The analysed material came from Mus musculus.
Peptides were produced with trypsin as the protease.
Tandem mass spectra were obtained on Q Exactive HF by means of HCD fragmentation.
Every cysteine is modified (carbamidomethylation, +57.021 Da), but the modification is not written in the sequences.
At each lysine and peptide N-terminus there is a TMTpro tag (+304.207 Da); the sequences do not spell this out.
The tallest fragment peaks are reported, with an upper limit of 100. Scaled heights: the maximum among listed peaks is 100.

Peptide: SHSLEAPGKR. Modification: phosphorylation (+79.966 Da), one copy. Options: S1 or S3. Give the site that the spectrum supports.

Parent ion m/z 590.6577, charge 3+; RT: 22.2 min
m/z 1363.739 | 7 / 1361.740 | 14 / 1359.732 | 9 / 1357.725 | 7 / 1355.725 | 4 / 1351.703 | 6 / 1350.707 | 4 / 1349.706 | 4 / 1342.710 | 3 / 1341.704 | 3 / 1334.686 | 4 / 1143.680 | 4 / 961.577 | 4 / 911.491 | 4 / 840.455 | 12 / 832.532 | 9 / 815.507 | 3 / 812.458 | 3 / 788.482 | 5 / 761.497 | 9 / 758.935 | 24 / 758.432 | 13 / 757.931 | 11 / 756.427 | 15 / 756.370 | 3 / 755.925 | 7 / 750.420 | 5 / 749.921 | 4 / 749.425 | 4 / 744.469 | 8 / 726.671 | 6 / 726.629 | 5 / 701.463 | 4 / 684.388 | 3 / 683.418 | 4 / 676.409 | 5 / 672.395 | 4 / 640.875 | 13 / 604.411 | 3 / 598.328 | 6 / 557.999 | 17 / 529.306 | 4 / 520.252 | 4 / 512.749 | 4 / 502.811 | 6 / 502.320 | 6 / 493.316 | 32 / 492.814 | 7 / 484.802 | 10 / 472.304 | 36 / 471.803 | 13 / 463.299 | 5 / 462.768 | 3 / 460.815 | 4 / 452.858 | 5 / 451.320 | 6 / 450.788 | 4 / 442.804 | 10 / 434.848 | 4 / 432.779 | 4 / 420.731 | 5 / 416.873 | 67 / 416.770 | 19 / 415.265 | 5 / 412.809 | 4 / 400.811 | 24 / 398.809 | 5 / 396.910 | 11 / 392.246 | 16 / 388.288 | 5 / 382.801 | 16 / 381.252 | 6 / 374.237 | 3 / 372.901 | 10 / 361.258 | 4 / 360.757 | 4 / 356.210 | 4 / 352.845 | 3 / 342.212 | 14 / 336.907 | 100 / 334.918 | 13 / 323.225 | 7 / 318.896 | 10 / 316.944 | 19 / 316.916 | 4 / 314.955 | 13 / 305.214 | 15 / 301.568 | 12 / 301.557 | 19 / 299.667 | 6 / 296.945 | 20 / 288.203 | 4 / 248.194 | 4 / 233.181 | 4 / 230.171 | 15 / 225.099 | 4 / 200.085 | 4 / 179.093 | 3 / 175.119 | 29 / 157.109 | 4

Looking at b1 at 392.246 and b2 at 529.306, the match is with S3, not with S1. Site: S3. Peptide: SHS(ph)LEAPGKR.

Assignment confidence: 99%
Labelled peaks:
175.12 y1
761.50 y4
381.25 y4++
832.53 y5
416.77 y5++
961.58 y6
392.25 b1
529.31 b2
157.11 y1-H2O
744.47 y4-NH3
815.51 y5-NH3
1143.68 y8-H3PO4
640.88 y9-H3PO4++
598.33 b3-H3PO4
299.67 b3-H3PO4++
356.21 b4-H3PO4++
840.46 b5-H3PO4
420.73 b5-H3PO4++
911.49 b6-H3PO4
558.00 precursor-H3PO4+++
305.21 cleaved tag